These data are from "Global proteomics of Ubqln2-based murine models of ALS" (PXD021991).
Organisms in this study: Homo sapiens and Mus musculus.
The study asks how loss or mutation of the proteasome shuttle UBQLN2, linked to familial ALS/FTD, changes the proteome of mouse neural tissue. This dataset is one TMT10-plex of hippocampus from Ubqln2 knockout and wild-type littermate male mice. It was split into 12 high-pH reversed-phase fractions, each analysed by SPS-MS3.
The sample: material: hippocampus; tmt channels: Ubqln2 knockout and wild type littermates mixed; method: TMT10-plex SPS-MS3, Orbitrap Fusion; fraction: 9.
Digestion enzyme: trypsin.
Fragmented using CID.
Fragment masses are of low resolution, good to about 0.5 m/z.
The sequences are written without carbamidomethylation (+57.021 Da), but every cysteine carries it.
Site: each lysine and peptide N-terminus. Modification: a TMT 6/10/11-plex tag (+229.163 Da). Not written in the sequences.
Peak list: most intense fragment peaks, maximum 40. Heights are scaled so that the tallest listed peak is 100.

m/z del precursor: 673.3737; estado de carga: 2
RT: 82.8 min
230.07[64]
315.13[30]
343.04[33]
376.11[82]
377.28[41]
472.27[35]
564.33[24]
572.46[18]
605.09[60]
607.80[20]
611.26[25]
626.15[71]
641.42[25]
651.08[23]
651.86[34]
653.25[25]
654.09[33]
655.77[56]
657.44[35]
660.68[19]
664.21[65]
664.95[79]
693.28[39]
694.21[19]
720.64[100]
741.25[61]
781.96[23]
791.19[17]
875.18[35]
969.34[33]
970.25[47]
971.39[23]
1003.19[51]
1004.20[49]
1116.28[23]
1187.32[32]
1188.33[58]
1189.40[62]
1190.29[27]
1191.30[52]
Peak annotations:
376.11 y1
564.33 y3
693.28 y4
969.34 y6
653.25 b3
970.25 b6
664.21 p-H2O 2+
694.21 y4 iso1
971.39 b6 iso1
Likeliest peptide: FFEETSK 0.85
Modifications: only the fixed ones | Calculated monoisotopic mass: 1344.7331 Da | Error: -0.2 ppm | Stretches of unproven order: F2-E3, T5-S6